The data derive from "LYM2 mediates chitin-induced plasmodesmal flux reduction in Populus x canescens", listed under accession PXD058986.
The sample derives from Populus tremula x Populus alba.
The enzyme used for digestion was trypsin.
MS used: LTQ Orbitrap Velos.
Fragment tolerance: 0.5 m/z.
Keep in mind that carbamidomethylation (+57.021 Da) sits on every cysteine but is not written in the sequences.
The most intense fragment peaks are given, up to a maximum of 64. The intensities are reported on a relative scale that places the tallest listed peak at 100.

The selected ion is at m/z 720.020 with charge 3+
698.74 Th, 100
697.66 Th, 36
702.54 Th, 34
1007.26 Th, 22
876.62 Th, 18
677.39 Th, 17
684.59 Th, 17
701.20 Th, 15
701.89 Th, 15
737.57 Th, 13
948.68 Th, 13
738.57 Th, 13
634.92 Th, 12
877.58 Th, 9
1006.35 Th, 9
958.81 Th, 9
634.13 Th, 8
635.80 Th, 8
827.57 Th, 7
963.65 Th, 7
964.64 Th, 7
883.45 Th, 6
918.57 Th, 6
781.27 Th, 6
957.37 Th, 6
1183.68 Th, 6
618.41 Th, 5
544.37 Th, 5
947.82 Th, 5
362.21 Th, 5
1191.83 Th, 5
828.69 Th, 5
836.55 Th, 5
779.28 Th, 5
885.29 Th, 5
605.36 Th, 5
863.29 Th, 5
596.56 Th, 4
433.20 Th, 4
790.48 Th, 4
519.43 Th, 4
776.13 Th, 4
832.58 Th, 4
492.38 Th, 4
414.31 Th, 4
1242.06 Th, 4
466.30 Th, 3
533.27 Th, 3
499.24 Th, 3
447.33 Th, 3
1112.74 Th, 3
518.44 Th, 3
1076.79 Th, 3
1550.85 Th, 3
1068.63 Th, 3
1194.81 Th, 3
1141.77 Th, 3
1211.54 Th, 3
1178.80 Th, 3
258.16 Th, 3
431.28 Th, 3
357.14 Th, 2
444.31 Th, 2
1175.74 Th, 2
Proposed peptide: VYGLN[+0.9840]EIQAGEM[+15.9949]VEFASGVK
Match confidence: high
Molecular formula: C95H148N22O33S; Bond coverage: 11 of 19
Assignments: b4+ (433.20); y5-NH3+ (444.31); y9++ (492.38); b6+ (677.39); y13++ (684.59); b13-H2O++ (702.54); y7+ (737.57); b14++ (776.13); b7+ (790.48); y8+ (836.55); b8+ (918.57); y18++ (948.68); b19++ (1006.35); y10+ (1112.74); b11+ (1175.74); b14+ (1550.85)